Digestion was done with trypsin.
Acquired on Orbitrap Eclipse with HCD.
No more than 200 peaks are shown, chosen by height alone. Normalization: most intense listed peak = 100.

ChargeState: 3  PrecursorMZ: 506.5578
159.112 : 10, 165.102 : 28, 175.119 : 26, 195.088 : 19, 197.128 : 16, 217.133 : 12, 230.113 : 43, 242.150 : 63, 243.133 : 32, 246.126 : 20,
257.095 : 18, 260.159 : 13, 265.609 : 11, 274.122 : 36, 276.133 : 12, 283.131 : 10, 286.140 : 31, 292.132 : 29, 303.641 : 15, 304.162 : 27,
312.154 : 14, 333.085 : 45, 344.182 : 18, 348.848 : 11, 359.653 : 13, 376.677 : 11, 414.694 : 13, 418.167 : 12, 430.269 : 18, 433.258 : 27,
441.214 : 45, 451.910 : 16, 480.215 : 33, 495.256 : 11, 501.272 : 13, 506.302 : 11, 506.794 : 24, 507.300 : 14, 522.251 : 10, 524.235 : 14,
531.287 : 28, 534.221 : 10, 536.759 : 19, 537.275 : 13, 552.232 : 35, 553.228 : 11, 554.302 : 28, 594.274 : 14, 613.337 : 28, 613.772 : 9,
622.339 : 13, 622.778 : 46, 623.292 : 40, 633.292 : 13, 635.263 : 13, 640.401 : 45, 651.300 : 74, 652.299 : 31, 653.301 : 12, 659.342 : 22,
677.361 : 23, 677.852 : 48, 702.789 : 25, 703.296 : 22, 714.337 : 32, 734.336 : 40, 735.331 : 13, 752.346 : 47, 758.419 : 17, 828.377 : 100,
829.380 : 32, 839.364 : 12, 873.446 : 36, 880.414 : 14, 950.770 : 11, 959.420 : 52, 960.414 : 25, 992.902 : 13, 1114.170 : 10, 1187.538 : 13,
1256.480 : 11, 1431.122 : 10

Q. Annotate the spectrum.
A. 175.12 y1 | 246.13 a2 | 274.12 b2 | 286.14 int(GDL) | 304.16 y2 | 333.09 int(C[Carbamidomethyl]GD) | 414.69 y6 2+ | 441.21 y3 | 480.22 y7 2+ | 536.76 y8 2+ | 537.28 y4-NH3 | 554.30 y4 | 594.27 y9 2+ | 613.77 y10-H2O 2+ | 622.78 y10 2+ | 702.79 y11 2+ | 703.30 y11 2+ 13C | 714.34 y5 | 828.38 y6 | 829.38 y6 13C | 959.42 y7 | 1187.54 y9

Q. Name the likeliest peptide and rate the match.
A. LC[Carbamidomethyl]GDLMNC[Carbamidomethyl]LHER
Confidence: 99%

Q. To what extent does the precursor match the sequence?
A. The calculated value is m/z 506.5601, and the resulting error is -4.6 ppm.

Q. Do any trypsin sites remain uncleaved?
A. Missed cleavages: none.

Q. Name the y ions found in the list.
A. y1, y2, y3, y4, y5, y6, y7, y8, y9, y10 and y11.

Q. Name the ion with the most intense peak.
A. It is y6 at m/z 828.377: the last 6 residues (NCLHER), charge 1+.